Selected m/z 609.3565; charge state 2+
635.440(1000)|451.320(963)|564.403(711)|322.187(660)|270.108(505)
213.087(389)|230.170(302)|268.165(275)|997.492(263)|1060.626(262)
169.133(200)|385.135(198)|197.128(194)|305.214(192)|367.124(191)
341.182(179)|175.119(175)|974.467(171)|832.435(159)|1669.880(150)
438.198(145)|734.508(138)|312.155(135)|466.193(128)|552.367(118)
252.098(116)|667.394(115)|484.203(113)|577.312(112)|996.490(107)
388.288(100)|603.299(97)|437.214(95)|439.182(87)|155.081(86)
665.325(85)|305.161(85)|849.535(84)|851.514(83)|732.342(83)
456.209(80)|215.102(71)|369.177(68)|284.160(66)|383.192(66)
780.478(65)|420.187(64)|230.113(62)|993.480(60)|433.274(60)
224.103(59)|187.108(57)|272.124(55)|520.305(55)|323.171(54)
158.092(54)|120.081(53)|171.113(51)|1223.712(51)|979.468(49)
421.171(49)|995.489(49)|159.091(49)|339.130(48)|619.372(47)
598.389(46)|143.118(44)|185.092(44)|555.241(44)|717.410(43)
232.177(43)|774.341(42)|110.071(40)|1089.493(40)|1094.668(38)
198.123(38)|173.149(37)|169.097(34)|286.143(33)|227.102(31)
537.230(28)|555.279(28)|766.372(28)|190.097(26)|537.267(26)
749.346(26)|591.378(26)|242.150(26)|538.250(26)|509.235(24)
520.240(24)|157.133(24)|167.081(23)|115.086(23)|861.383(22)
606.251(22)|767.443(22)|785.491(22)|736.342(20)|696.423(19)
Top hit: VDGPDVALK(tmtpro) - 99%
Precursor mass error: -0.3 ppm | Explained intensity: 40% | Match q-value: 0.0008 | Protein: Protein transport protein Sec31A (Sec31a, Q3UPL0) | Position in protein: 510-518 | Protein's organism: Mus musculus | Order taken from the database: V1-D2
Fragment assignments: {"a2": 187.108, "b2": 215.102, "int(DGP)": 270.108, "b3": 272.124, "whole tag": 305.214, "int(PDV)": 312.155, "a4": 341.182, "b4": 369.177, "int(PDVA)": 383.192, "int(DGPD)": 385.135, "y1": 451.320, "a5": 456.209, "b5-H2O": 466.193, "b5": 484.203, "y2": 564.403, "y3": 635.440, "y4": 734.508, "y5": 849.535}

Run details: Source organism: Mus musculus. The proteins underwent trypsin digestion. Acquisition was done on Orbitrap Fusion Lumos.